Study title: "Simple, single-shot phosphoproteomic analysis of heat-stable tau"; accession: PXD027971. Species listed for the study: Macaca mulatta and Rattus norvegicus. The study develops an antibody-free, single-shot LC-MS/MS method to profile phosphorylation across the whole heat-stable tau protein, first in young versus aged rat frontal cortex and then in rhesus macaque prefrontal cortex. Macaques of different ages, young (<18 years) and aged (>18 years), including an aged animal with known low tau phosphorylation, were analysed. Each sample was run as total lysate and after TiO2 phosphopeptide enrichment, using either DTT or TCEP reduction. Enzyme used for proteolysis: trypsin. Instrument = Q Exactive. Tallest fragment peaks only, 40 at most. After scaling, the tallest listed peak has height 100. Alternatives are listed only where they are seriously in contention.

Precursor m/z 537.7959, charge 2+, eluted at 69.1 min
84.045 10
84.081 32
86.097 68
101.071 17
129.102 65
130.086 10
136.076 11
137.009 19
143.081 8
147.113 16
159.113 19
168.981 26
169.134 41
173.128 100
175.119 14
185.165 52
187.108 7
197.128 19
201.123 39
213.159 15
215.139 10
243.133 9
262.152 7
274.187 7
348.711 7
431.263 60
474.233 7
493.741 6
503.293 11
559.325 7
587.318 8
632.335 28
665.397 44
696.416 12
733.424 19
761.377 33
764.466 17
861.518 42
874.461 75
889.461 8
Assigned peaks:
| m/z | ion |
|---|---|
| 175.12 | y1 |
| 262.15 | y2 |
| 503.29 | y4 |
| 632.34 | y5 |
| 761.38 | y6 |
| 874.46 | y7 |
| 201.12 | b2 |
| 173.13 | a2 |
| 84.05 | immonium E-H2O |
| 86.10 | immonium L/I |
| 101.07 | immonium Q |
Leading candidate: TVLEEQLSR, probability 0.90
Mods: none
Molecular formula: C45H79N13O17
Backbone bonds with an ion: 6 of 8
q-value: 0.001